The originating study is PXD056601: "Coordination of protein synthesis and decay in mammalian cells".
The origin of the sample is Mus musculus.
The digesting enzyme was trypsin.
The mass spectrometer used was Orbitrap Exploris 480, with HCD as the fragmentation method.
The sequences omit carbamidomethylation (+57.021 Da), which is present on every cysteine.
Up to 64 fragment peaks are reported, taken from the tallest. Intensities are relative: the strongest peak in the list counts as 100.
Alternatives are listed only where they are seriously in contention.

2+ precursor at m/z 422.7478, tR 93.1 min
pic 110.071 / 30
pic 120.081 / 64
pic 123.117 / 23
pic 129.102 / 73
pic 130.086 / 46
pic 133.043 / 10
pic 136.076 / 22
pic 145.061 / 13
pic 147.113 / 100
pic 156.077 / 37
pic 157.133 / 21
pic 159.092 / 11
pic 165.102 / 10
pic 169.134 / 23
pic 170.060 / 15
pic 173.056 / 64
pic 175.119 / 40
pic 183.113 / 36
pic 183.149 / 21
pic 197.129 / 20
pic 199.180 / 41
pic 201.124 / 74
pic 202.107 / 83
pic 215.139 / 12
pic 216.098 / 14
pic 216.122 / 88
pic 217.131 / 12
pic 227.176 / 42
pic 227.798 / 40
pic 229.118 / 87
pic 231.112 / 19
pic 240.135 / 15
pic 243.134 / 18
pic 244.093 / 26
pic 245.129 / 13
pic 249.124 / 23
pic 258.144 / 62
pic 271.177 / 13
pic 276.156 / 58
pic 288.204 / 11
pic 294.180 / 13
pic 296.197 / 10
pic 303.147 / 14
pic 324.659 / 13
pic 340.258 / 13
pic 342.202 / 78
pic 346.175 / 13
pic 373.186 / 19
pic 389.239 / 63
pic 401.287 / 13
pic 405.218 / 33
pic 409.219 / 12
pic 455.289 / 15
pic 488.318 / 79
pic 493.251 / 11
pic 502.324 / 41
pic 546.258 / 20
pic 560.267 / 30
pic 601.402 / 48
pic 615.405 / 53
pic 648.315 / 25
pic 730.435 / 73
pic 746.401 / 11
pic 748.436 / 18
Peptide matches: {"DGALSLLR": "firm"}
Chemical formula: C36H65N11O12
Precursor error: -0.4 ppm
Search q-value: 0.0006
Protein match: Ethanolamine kinase 1 (Etnk1, Q9D4V0)
Order taken from the database: D1-G2
Peak assignments: 488.318 [y4], 173.056 [b2], 601.402 [y5], 175.119 [y1], 244.093 [b3], 216.098 [a3], 401.287 [y3], 145.061 [a2], 271.177 [y2-NH3], 288.204 [y2]